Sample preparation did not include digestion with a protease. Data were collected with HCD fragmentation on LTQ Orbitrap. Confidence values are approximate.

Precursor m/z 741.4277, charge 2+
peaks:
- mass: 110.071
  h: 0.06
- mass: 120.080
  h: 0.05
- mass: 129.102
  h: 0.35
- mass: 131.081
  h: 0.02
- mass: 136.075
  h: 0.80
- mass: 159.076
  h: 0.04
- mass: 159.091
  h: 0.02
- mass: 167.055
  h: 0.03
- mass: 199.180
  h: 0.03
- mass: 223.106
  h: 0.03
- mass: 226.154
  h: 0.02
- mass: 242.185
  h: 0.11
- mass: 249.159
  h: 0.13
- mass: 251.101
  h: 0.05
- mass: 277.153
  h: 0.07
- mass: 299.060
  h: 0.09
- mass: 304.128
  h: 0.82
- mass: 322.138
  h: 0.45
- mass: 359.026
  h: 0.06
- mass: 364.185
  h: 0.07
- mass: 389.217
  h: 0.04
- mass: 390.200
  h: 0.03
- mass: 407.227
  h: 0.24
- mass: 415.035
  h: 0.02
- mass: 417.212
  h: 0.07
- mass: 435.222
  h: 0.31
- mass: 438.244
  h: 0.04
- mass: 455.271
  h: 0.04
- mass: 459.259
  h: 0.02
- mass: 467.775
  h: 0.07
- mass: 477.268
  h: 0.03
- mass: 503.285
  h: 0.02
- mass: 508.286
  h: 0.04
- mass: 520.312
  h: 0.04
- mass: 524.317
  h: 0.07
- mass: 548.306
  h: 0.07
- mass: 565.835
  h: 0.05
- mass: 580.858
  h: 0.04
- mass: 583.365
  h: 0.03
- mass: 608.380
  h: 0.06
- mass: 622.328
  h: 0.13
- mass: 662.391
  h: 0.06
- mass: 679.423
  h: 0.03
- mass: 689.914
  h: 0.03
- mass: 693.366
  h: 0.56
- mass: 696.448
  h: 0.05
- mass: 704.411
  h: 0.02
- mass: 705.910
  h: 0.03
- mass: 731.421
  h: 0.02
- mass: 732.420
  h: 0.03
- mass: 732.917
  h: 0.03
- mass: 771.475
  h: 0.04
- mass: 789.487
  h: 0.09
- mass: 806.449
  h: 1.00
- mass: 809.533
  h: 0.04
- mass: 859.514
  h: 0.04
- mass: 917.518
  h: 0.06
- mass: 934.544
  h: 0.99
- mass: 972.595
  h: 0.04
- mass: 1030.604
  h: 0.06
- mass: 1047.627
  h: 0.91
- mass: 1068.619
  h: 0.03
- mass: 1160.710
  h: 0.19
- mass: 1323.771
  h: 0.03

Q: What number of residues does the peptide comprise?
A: The peptide has 13 residues.

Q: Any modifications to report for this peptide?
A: The answer is no.

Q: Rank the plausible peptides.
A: ASYILKLANRLYG [very high]

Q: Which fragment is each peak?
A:
508.286,y4
622.328,y5
693.366,y6
806.449,y7
934.544,y8
467.775,y8^2
1047.627,y9
524.317,y9^2
1160.710,y10
580.858,y10^2
1323.771,y11
662.391,y11^2
705.910,y12^2
159.076,b2
322.138,b3
435.222,b4
548.306,b5
789.487,b7
565.835,b10^2
917.518,y8-17
459.259,y8-17^2
1030.604,y9-17
304.128,b3-18
417.212,b4-18
771.475,b7-18
131.081,a2
407.227,a4
520.312,a5
732.420,parent-18^2
732.917,parent-17^2
223.106,int SY-28
242.185,int LK
249.159,int YI-28
251.101,int SY
277.153,int YI
364.185,int SYI
455.271,int LANR
477.268,int SYIL
136.075,immonium Y

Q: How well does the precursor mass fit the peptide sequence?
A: The calculated m/z is 741.4274, so the error is +0.4 ppm.